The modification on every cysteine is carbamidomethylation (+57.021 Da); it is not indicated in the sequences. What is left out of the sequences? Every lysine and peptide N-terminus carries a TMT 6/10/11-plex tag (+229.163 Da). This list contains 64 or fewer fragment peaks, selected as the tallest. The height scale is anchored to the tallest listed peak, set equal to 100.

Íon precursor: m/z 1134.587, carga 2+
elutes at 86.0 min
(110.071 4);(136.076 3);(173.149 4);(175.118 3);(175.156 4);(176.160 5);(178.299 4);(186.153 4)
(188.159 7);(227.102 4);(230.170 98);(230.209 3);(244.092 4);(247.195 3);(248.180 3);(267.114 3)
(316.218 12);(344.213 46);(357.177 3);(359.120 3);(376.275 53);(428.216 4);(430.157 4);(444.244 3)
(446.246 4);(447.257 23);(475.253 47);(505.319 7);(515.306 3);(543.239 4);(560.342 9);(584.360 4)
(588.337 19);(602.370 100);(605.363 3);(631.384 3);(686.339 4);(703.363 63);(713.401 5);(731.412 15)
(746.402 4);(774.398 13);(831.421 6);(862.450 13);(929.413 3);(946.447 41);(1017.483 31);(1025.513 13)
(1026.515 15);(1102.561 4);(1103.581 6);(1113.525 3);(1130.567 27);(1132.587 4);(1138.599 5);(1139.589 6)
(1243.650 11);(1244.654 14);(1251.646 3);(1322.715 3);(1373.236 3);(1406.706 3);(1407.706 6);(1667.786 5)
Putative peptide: NMIDAGDALIYMEPEK, probability 99%
Modified residues: only the fixed ones; Theoretical neutral mass: 2267.1583 Da; Explained intensity: 86%; Stretches of unproven order: none
Peak assignments: 376.28 -> y1+ | 505.32 -> y2+ | 602.37 -> y3+ | 731.41 -> y4+ | 862.45 -> y5+ | 1025.51 -> y6+ | 1138.60 -> y7+ | 1322.72 -> y9+ | 344.21 -> b1+ | 475.25 -> b2+ | 588.34 -> b3+ | 703.36 -> b4+ | 774.40 -> b5+ | 831.42 -> b6+ | 946.45 -> b7+ | 1017.48 -> b8+ | 1130.57 -> b9+ | 1243.65 -> b10+ | 1406.71 -> b11+ | 584.36 -> y3-H2O+ | 713.40 -> y4-H2O+ | 686.34 -> b4-NH3+ | 929.41 -> b7-NH3+ | 316.22 -> a1+ | 447.26 -> a2+ | 560.34 -> a3+ | 746.40 -> a5+ | 227.10 -> int(EP) | 244.09 -> int(DAG) | 357.18 -> int(IDAG) | 359.12 -> int(DAGD) | 136.08 -> Y immonium | 230.17 -> tag ion | 1026.52 -> y6+ M+1 | 1244.65 -> b10+ M+1

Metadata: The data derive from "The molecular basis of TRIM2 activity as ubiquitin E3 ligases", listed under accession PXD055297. Species in the dataset: Homo sapiens and Mus musculus. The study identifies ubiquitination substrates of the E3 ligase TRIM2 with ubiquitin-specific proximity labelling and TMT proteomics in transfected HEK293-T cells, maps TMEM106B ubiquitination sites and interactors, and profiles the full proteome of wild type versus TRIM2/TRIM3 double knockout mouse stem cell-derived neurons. The sample was digested using trypsin. The experiment used HCD for fragmentation.